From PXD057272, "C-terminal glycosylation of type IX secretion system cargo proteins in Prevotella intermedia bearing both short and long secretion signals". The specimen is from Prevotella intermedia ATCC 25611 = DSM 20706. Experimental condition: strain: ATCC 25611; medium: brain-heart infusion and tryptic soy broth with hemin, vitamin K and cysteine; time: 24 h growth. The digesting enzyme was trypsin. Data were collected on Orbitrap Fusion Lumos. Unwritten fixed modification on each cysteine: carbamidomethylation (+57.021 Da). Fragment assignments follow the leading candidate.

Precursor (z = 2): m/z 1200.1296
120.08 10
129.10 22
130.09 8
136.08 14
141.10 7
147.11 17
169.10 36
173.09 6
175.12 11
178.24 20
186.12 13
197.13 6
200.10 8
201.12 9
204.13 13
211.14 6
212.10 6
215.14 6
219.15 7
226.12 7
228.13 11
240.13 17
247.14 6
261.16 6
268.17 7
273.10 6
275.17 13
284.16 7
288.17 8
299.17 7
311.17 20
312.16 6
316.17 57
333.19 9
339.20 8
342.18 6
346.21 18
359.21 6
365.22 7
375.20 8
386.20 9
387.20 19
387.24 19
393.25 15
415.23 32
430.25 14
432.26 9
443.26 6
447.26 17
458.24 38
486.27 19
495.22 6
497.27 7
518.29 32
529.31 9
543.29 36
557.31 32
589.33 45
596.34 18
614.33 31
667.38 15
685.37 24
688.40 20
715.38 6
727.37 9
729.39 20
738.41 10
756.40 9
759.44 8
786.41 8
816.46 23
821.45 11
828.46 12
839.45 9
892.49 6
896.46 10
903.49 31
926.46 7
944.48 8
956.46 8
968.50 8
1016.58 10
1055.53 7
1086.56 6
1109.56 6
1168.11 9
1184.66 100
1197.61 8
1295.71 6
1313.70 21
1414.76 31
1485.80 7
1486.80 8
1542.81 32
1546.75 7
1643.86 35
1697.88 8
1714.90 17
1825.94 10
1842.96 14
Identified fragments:
y1 +K 147.11
y2 +G 204.13
y3 +A 275.17
y4 +A 346.21
y5 +T 447.26
y6 +A 518.29
y7 +A 589.33
y8 +V 688.40
y9 +A 759.44
y10 +G 816.46
y11 +S 903.49
y12 +L 1016.58
y14 +PA 1184.66
y15 +E 1313.70
y16 +T 1414.76
y17 +A 1485.80
y18 +G 1542.81
y19 +T 1643.86
y20 +A 1714.90
y21 +Q 1842.96
b3 +AAP 240.13
b4 +A 311.17
b5 +F 458.24
b6 +V 557.31
b7 +Q 685.37
b8 +A 756.40
b12 1086.56
y1-H2O 129.10
y1-NH3 130.09
y2-H2O 186.12
y20-NH3 1697.88
y21-NH3 1825.94
b10-H2O 896.46
a5 430.25
a6 529.31
internal AP-CO 141.10
internal AP 169.10
internal AT 173.09
internal QA 200.10
internal LS 201.12
internal FV-CO 219.15
internal VQ 228.13
internal FV 247.14
internal VQA 299.17
internal PAF 316.17
internal FVQ 375.20
internal APAF 387.20
internal PAFV 415.23
internal PALSGA 497.27
internal PAFVQ 543.29
internal PAFVQA 614.33
immonium F 120.08
y17+i 1486.80
Best match: AAPAFVQATGATEPALSGAVAATAAGK (0.99)
Mods: none
Share of listed intensity explained: 71%
Bonds covered: 23 of 26
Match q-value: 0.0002
Measured neutral mass: 2398.245 Da
Termini: one end was not made by the enzyme
Residues whose order the peaks leave open: A1-P3, P14-A15